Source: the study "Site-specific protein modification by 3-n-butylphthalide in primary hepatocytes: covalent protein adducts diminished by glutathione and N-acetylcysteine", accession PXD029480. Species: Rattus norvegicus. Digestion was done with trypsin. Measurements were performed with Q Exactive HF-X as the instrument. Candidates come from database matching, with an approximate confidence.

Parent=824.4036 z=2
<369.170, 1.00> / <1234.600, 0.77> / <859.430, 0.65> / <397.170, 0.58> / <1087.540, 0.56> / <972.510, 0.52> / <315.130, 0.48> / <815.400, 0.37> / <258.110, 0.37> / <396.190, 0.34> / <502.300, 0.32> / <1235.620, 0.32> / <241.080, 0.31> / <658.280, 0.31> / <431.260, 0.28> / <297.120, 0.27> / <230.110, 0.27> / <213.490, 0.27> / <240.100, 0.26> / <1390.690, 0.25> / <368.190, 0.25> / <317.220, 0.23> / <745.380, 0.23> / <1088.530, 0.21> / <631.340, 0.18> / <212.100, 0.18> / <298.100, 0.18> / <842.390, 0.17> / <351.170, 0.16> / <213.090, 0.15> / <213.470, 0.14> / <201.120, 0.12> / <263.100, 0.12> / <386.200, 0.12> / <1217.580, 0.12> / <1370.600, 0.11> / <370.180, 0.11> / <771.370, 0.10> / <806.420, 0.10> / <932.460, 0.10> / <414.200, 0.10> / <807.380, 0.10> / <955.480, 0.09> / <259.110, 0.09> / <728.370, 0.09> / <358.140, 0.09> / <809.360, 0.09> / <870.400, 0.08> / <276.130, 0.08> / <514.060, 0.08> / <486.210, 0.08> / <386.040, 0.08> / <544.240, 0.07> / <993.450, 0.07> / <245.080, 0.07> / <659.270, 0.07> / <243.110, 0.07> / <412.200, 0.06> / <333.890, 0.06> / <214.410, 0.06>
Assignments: a2 230.110; b2-H2O 240.100; b2-NH3 241.080; internal ANG 243.110; b2 258.110; b3-H2O 297.120; b3-NH3 298.100; b3 315.130; y3 317.220; b4-H2O 396.190; b4-NH3 397.170; b4 414.200; y4 431.260; y5 502.300; b5-NH3 544.240; y6 631.340; b6-H2O 658.280; b6-NH3 659.270; y7-NH3 728.370; y7 745.380; b7-H2O 771.370; precursor-H2O^2 815.400; y8-NH3 842.390; y8 859.430; y9-NH3 955.480; y9 972.510; y10 1087.540; y11-NH3 1217.580; y11 1234.600; b13-H2O 1370.600; y13 1390.690
Match: QEGVFDINNEANGIK
ID confidence: 0.99
Modified residues: none | Mass error: +1.6 ppm | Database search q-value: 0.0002 | From protein: Ras-related protein Rab-2A (Rab2a, P05712) | Protein positions: 172-186 | Specificity: one end was not made by the enzyme